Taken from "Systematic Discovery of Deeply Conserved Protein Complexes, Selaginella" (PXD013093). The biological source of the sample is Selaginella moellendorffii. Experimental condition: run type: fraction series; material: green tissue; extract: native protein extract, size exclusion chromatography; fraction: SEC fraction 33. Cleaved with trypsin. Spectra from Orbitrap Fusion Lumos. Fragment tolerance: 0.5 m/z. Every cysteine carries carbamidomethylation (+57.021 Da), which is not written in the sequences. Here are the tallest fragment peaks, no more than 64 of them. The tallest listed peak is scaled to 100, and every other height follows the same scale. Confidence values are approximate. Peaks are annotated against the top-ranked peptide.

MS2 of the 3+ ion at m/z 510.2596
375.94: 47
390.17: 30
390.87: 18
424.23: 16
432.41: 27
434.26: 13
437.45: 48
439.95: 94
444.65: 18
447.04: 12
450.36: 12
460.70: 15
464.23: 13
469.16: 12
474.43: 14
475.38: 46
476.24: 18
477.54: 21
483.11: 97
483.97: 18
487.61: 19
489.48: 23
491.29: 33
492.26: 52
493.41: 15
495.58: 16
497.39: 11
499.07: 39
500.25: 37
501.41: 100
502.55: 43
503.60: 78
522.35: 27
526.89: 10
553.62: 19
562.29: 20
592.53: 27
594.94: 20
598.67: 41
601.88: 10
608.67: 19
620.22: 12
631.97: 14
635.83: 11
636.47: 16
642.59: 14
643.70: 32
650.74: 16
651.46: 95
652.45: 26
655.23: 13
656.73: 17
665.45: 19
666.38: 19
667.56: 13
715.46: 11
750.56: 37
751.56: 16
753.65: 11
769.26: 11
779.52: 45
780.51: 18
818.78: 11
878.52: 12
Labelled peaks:
375.94  y6++
390.17  b8++
432.41  y7++
439.95  b9++
522.35  y4
643.70  b12++
651.46  y5
652.45  y5 isotope
750.56  y6
751.56  y6 isotope
779.52  b8
780.51  b8 isotope
878.52  b9
Leading candidate: TGHAEAVLVEYDPK
Probability: 0.85
PTMs: none; Formula: C68H105N17O23; Monoisotopic mass: 1527.7569 Da; Precursor error: +0.0 ppm; Bond coverage: 5 of 13; Observed mass: 1527.757 Da